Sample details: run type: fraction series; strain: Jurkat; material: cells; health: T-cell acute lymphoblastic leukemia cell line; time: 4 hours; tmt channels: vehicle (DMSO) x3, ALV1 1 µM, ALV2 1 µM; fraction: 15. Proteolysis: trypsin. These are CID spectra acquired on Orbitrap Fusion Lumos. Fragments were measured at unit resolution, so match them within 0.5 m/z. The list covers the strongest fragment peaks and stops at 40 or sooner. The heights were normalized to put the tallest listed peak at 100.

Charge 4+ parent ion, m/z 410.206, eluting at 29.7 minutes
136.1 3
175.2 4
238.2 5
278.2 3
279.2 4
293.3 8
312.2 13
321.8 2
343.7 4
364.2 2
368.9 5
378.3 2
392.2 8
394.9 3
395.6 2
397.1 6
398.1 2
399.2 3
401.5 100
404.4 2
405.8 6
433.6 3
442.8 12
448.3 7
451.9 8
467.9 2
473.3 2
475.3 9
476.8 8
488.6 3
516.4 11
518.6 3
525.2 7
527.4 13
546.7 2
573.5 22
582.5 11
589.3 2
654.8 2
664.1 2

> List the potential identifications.
[+229.1629]-FAHTSEFNYHR
How sure: 99%

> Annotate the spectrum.
b(8)-18^2: 573.5
y(8)^2: 527.4
y(2): 312.2
b(6)-18^2: 442.8
b(7)-18^2: 516.4
b(8)^2: 582.5
y(3): 475.3
b(6)^2: 451.9
y(7)^2: 476.8
b(2): 448.3
y(5)^2: 368.9
y(1): 175.2
Imm-Y: 136.1
y(4): 589.3